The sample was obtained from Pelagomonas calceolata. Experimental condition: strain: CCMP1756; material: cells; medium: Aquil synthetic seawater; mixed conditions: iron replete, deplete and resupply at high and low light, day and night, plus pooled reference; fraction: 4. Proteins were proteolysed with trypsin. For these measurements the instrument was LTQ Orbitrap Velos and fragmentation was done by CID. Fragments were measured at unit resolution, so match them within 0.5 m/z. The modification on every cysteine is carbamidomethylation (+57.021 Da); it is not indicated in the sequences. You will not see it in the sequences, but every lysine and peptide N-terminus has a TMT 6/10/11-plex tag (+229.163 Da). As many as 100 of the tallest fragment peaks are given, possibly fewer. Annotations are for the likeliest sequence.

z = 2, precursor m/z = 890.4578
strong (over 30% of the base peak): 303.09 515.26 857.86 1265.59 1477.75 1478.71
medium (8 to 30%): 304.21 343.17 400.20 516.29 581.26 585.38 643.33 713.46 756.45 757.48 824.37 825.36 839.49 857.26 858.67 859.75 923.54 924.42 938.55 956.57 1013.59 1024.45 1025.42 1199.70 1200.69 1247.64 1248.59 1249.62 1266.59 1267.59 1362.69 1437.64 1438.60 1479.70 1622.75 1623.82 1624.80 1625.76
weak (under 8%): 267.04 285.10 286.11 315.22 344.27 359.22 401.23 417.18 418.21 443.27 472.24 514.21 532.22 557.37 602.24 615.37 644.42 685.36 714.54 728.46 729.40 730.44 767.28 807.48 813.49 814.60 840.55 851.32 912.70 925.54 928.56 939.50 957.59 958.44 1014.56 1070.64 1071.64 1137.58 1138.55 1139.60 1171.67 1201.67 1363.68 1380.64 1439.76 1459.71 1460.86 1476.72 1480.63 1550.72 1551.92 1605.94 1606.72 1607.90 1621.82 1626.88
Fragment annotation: y2 at 303.09; y3 at 418.21; y4 at 581.26; y6 at 767.28; y7 at 824.37; y8 at 923.54; y9 at 1024.45; y10 at 1137.58; y11 at 1265.59; y12 at 1380.64; y13 at 1437.64; b1 at 343.17; b3 at 515.26; b4 at 643.33; b5 at 756.45; b7 at 956.57; b8 at 1013.59; b9 at 1070.64; b10 at 1199.70; b11 at 1362.69; b12 at 1477.75; b13 at 1605.94; y2-H2O at 285.10; y2-NH3 at 286.11; y11-H2O at 1247.64; y11-NH3 at 1248.59; b6-H2O at 839.49; b7-H2O at 938.55; b12-H2O at 1459.71; a1 at 315.22; a4 at 615.37; a5 at 728.46; a7 at 928.56; a10 at 1171.67; b2 or y3-H2O at 400.20; b3 M+1 at 516.29; b4 M+1 at 644.42; b5 M+1 at 757.48; y7 M+1 at 825.36; y8 M+1 at 924.42; b7 M+1 at 957.59; b8 M+1 at 1014.56; y9 M+1 at 1025.42; b9 M+1 at 1071.64; y10 M+1 at 1138.55; b10 M+1 at 1200.69; y11-NH3 M+1 at 1249.62; y11 M+1 at 1266.59; y13 M+1 at 1438.60; b12 M+1 at 1478.71
Candidates:
  LGDQLTVGGEYDQR (confidence 99%)
Modifications: only the fixed ones | Molecular formula: C73[13C]4H123N20[15N]O27 | Calculated mass: 1778.9002 Da | Explained intensity: 73% | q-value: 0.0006 | Measured neutral mass: 1778.901 Da